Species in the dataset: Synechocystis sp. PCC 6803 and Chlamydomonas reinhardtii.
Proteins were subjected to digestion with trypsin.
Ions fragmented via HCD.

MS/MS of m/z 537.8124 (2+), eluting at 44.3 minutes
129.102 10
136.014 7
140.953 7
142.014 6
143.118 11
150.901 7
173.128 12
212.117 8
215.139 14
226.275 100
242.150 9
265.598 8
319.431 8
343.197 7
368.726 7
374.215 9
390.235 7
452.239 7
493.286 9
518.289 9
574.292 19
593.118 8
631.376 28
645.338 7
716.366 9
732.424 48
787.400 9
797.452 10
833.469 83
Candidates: {"AGITTLQSGVK": "99%"}
Chemical formula: C46H83N13O16; Theoretical neutral mass: 1073.6081 Da; Share of listed intensity explained: 46%; Bonds covered: 5 of 10; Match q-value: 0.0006; Neutral mass: 1073.610 Da; Residues the ladder does not order: A1-I3, S8-K11
Fragment annotation: y4 = 390.235, y5 = 518.289, y6 = 631.376, y7 = 732.424, y8 = 833.469, b3 = 242.150, b4 = 343.197, y1-H2O = 129.102, y10-H2O^2 = 493.286, internal IT = 215.139